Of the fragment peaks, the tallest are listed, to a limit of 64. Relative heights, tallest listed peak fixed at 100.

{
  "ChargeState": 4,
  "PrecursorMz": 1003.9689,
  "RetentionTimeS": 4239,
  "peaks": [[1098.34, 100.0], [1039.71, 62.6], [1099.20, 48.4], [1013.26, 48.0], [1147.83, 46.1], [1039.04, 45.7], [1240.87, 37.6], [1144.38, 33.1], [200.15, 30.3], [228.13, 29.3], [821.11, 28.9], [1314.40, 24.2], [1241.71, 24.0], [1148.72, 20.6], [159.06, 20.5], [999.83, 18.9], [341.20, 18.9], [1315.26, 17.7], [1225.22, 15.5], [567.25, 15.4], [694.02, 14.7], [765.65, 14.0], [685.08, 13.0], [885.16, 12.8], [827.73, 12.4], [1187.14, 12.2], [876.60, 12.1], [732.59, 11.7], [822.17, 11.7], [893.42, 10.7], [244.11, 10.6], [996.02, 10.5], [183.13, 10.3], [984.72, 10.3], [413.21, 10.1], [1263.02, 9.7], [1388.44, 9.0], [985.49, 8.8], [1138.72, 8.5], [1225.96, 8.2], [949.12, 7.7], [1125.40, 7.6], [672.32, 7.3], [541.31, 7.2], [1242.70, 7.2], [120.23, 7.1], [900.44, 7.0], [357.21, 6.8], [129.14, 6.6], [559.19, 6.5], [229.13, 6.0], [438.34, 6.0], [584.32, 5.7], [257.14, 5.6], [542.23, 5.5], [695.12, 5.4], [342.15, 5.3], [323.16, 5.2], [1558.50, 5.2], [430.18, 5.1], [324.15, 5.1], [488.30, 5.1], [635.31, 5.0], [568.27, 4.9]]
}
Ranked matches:
1. QVINEGEEPENFFWVGIGAQKPYDDDAEYMKHTR, 0.99
Mods: none | Elemental formula: C179H258N46O58S | Intensity explained: 63% | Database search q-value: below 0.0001 | Protein: Protein flightless-1 homolog (Flii, Q9JJ28) | Protein positions: 1134-1167 | Order taken from the database: Q1-V2, N4-E5, G6-E8, P9-E10, N11-F12, G16-I17, P22-Y29, H32-R34
Ion assignments:
ion	m/z
y_3	413.21
y_4	541.31
y_5	672.32
y_13++	821.11
y_14++	885.16
y_15++	949.12
y_16++	984.72
y_17++	1013.26
y_19++	1098.34
y_19+++	732.59
y_20++	1147.83
y_20+++	765.65
y_21++	1240.87
y_21+++	827.73
y_22++	1314.40
y_22+++	876.60
y_26+++	1039.04
y_31+++	1225.22
y_32+++	1263.02
b_2	228.13
b_3	341.20
b_5	584.32
b_10	1125.40
b_12++	694.02
y_20-H2O++	1138.72
b_3-H2O	323.16
b_4-NH3	438.34
b_5-NH3	567.25
a_2	200.15
b_21++ or y_30+++	1187.14
precursor-H2O++++	999.83
imm. F	120.23
imm. W	159.06
b_5-NH3 M+1	568.27

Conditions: Taxonomy: Mus musculus. Sample conditions: strain: TX1072 female embryonic stem cell line or derived clone; material: embryonic stem cell nuclear extract; extract: anti-FLAG immunoprecipitation, on-bead digest. Digestion enzyme: trypsin. Fragment spectra were generated by HCD and measured on Orbitrap Fusion. Fragment tolerance: 0.5 m/z.